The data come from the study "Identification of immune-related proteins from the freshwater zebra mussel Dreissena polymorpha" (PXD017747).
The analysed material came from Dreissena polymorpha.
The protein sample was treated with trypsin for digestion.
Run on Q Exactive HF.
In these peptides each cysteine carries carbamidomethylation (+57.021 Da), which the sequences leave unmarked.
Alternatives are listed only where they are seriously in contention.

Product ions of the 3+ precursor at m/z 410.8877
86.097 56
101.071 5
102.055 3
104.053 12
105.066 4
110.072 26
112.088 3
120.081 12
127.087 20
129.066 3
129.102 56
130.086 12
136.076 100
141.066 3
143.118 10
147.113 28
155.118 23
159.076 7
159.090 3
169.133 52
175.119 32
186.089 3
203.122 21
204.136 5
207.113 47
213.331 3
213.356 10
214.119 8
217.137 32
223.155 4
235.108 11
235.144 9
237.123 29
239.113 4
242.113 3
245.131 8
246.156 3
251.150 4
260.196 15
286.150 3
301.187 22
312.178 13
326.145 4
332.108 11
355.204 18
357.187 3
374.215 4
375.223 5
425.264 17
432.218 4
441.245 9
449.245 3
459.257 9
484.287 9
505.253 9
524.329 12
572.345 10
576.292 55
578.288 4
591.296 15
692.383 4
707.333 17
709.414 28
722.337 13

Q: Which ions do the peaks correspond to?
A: 147.113 [y1 +K], 204.136 [y2 +G], 301.187 [y3 +P], 459.257 [y5 +GT], 572.345 [y6 +I], 355.204 [y7++ +H], 449.245 [y9++ +ST], 235.108 [b2 +AY], 129.102 [y1-H2O], 130.086 [y1-NH3], 441.245 [y5-H2O], 505.253 [b10-H2O++], 207.113 [a2], 326.145 [internal STH], 86.097 [immonium L/I], 110.072 [immonium H], 136.076 [immonium Y]

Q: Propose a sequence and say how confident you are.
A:
* AYVSTHIGTPGK (99%)

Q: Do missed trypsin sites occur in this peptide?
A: No, none.

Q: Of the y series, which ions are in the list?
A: y1, y2, y3, y5, y6, y7 and y9.

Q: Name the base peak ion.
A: The ion immonium Y accounts for m/z 136.076: the immonium ion of tyrosine.